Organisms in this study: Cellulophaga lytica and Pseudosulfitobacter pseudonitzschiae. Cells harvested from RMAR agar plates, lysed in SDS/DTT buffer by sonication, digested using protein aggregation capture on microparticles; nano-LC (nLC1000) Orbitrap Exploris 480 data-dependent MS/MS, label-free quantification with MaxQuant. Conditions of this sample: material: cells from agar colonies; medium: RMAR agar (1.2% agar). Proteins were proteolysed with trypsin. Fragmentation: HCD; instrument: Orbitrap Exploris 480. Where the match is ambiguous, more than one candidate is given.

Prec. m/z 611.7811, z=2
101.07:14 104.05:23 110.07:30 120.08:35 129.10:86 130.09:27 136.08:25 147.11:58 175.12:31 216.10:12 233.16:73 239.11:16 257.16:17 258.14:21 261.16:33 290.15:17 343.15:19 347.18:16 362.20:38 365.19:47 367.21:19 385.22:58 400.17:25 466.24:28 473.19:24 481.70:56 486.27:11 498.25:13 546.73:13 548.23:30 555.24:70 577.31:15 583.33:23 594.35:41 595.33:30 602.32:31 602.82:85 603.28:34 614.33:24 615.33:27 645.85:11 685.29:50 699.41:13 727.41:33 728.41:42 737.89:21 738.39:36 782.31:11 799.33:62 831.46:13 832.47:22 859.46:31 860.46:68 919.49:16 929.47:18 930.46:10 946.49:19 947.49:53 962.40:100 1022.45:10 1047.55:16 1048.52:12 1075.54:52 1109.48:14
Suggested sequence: LFYNHEEDR (prob. 99%)
Modifications: none
Formula: C54H75N15O18
Precursor mass error: +5.1 ppm
Explained intensity: 35%
Cleavages seen: 7 of 8
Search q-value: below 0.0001
Protein: Uncharacterized protein (Celly_1163, F0RG25)
Position in protein: 5-13
Species: Cellulophaga lytica
Stretches of unproven order: none
Assignments:
110.07	imm(H)
120.08	imm(F)
136.08	imm(Y)
175.12	y1
233.16	a2
261.16	b2
290.15	y2
343.15	y5(2+)
400.17	y6(2+)
473.19	y7-NH3(2+)
481.70	y7(2+)
546.73	y8-NH3(2+)
548.23	y4
555.24	y8(2+)
685.29	y5
782.31	y6-NH3
799.33	y6
962.40	y7